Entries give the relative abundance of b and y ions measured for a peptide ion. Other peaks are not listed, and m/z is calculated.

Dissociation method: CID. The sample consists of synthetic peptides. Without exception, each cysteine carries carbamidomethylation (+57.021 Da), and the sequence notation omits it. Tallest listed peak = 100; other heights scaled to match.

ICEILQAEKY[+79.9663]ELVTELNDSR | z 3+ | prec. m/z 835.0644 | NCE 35
262.151 : 8 [y2]
367.177 : 2 [y6(2+)]
377.178 : 6 [y3]
403.165 : 3 [b3]
417.701 : 2 [y7(2+)]
467.235 : 4 [y8(2+)]
491.221 : 31 [y4]
516.249 : 5 [b4]
523.777 : 3 [y9(2+)]
543.287 : 6 [b9(2+)]
588.299 : 3 [y10(2+)]
604.305 : 63 [y5]
629.333 : 3 [b5]
664.801 : 9 [b10(2+)]
709.814 : 6 [y11(2+)]
729.323 : 94 [b11(2+)]
733.348 : 37 [y6]
757.391 : 6 [b6]
773.861 : 8 [y12(2+)]
785.865 : 100 [b12(2+)]
873.901 : 8 [y14(2+)]
885.923 : 38 [b14(2+)]
933.464 : 29 [y8]
937.930 : 4 [y15(2+)]
950.444 : 15 [b15(2+)]
957.471 : 5 [b8]
1006.986 : 36 [b16(2+)]
1046.548 : 8 [y9]
1051.014 : 7 [y17(2+)]
1064.008 : 13 [b17(2+)]
1085.566 : 4 [b9]
1115.536 : 3 [y18(2+)]
1121.521 : 17 [b18(2+)]
1165.037 : 10 [b19(2+)]
1175.590 : 3 [y10]
1195.551 : 4 [y19(2+)]
1328.596 : 2 [b10]
1457.638 : 5 [b11]
1570.722 : 4 [b12]
1669.791 : 7 [b13]

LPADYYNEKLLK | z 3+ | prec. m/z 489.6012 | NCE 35
211.144 : 5 [b2]
373.281 : 1 [y3]
397.208 : 2 [b4]
454.266 : 2 [y7(2+)]
501.376 : 1 [y4]
535.798 : 10 [y8(2+)]
560.271 : 2 [b5]
593.311 : 9 [y9(2+)]
604.303 : 1 [b10(2+)]
628.830 : 54 [y10(2+)]
630.419 : 7 [y5]
660.845 : 2 [b11(2+)]
677.356 : 100 [y11(2+)]
744.461 : 1 [y6]

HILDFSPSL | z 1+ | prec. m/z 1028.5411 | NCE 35
316.187 : 9 [y3]
364.234 : 4 [b3]
403.219 : 2 [y4]
479.261 : 22 [b4]
626.330 : 36 [b5]
713.362 : 100 [b6]
778.398 : 18 [y7]
810.414 : 5 [b7]
891.482 : 3 [y8]
897.446 : 14 [b8]

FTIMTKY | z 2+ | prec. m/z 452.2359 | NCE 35
182.081 : 43 [y1]
249.123 : 46 [b2]
271.636 : 4 [y4(2+)]
310.176 : 5 [y2]
328.178 : 8 [y5(2+)]
362.207 : 28 [b3]
378.702 : 2 [y6(2+)]
411.224 : 15 [y3]
493.248 : 6 [b4]
542.264 : 38 [y4]
594.296 : 8 [b5]
655.348 : 100 [y5]
722.391 : 72 [b6]
756.396 : 7 [y6]

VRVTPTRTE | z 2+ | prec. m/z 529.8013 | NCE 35
228.650 : 1 [b4(2+)]
249.108 : 10 [y2]
256.177 : 23 [b2]
277.176 : 3 [b5(2+)]
302.158 : 3 [y5(2+)]
327.700 : 1 [b6(2+)]
355.245 : 8 [b3]
405.209 : 4 [y3]
405.751 : 78 [b7(2+)]
456.293 : 76 [b4]
480.267 : 27 [y8(2+)]
506.257 : 6 [y4]
553.346 : 1 [b5]
603.310 : 54 [y5]
654.393 : 22 [b6]
704.357 : 43 [y6]
803.426 : 100 [y7]
911.542 : 4 [b8]

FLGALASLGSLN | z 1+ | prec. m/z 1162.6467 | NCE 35
502.302 : 5 [b5]
573.340 : 14 [b6]
590.314 : 10 [y6]
660.372 : 7 [b7]
773.456 : 60 [b8]
774.436 : 7 [y8]
830.477 : 48 [b9]
917.509 : 31 [b10]
1015.578 : 5 [y11]
1030.593 : 100 [b11]

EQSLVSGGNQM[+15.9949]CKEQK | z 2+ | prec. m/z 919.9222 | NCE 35
258.108 : 2 [b2]
275.171 : 4 [y2]
404.214 : 6 [y3]
458.225 : 4 [b4]
532.309 : 4 [y4]
557.293 : 6 [b5]
641.779 : 12 [y11(2+)]
644.325 : 8 [b6]
691.314 : 23 [y12(2+)]
692.340 : 12 [y5]
747.856 : 6 [y13(2+)]
782.840 : 8 [b14(2+)]
791.372 : 29 [y14(2+)]
839.375 : 8 [y6]
846.869 : 19 [b15(2+)]
855.401 : 35 [y15(2+)]
872.411 : 6 [b9]
967.434 : 4 [y7]
1000.469 : 4 [b10]
1081.476 : 4 [y8]
1138.498 : 6 [y9]
1147.505 : 2 [b11]
1195.519 : 23 [y10]
1282.551 : 100 [y11]
1381.620 : 17 [y12]
1435.630 : 4 [b13]
1564.673 : 12 [b14]
1692.732 : 2 [b15]

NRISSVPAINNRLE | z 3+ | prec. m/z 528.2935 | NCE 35
261.145 : 4 [y2]
271.151 : 1 [b2]
323.169 : 3 [y5(2+)]
329.188 : 5 [b6(2+)]
377.714 : 9 [b7(2+)]
379.711 : 9 [y6(2+)]
384.235 : 1 [b3]
413.233 : 16 [b8(2+)]
415.230 : 2 [y7(2+)]
417.246 : 3 [y3]
463.756 : 100 [y8(2+)]
469.775 : 46 [b9(2+)]
471.267 : 6 [b4]
513.291 : 6 [y9(2+)]
556.807 : 2 [y10(2+)]
558.299 : 3 [b5]
583.817 : 5 [b11(2+)]
645.331 : 27 [y5]
657.368 : 63 [b6]
661.868 : 23 [b12(2+)]
718.410 : 63 [b13(2+)]
734.915 : 2 [y13(2+)]
758.416 : 7 [y6]
825.458 : 10 [b8]
829.453 : 3 [y7]
926.505 : 8 [y8]
938.542 : 1 [b9]

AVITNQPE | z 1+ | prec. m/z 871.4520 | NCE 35
373.172 : 3 [y3]
385.245 : 3 [b4]
487.215 : 3 [y4]
499.287 : 4 [b5]
588.262 : 11 [y5]
627.346 : 100 [b6]
701.346 : 12 [y6]
724.399 : 3 [b7]

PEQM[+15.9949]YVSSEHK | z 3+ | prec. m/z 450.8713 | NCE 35
147.113 : 1 [y1]
227.103 : 3 [b2]
250.627 : 2 [y4(2+)]
284.172 : 4 [y2]
294.143 : 14 [y5(2+)]
343.677 : 3 [y6(2+)]
355.161 : 3 [b3]
413.214 : 3 [y3]
425.209 : 1 [y7(2+)]
498.726 : 1 [y8(2+)]
500.246 : 13 [y4]
502.197 : 35 [b4]
562.756 : 3 [y9(2+)]
587.278 : 100 [y5]
602.751 : 11 [b10(2+)]
627.277 : 3 [y10(2+)]
665.260 : 55 [b5]
686.347 : 10 [y6]
764.328 : 5 [b6]
849.410 : 1 [y7]

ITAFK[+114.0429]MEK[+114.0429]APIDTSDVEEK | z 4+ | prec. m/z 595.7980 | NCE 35
203.103 : 2 [y3(2+)]
215.139 : 21 [b2]
252.637 : 1 [y4(2+)]
276.155 : 15 [y2]
286.176 : 6 [b3]
310.150 : 3 [y5(2+)]
338.195 : 6 [b5(2+)]
353.666 : 9 [y6(2+)]
393.206 : 2 [b8(3+)]
403.715 : 7 [b6(2+)]
404.190 : 33 [y7(2+)]
405.198 : 17 [y3]
416.885 : 3 [b9(3+)]
433.245 : 6 [b4]
449.236 : 9 [b10(3+)]
461.704 : 11 [y8(2+)]
468.236 : 18 [b7(2+)]
482.575 : 4 [y12(3+)]
486.931 : 41 [b11(3+)]
504.266 : 30 [y4]
518.246 : 2 [y9(2+)]
525.590 : 37 [y13(3+)]
558.956 : 45 [b13(3+)]
566.772 : 35 [y10(2+)]
569.270 : 20 [y14(3+)]
587.966 : 12 [b14(3+)]
589.305 : 11 [b8(2+)]
602.291 : 4 [y11(2+)]
619.293 : 53 [y5]
624.824 : 29 [b9(2+)]
626.308 : 17 [b15(3+)]
649.982 : 12 [y15(3+)]
659.331 : 11 [b16(3+)]
673.350 : 10 [b10(2+)]
675.382 : 16 [b5]
702.346 : 9 [b17(3+)]
706.325 : 51 [y6]
723.360 : 100 [y12(2+)]
729.892 : 49 [b11(2+)]
745.360 : 14 [b18(3+)]
756.367 : 18 [y18(3+)]
787.881 : 66 [y13(2+)]
806.423 : 5 [b6]
807.373 : 36 [y7]
837.930 : 19 [b13(2+)]
853.401 : 4 [y14(2+)]
881.446 : 2 [b14(2+)]
922.400 : 23 [y8]
935.466 : 2 [b7]
938.959 : 11 [b15(2+)]
988.493 : 3 [b16(2+)]
1035.484 : 4 [y9]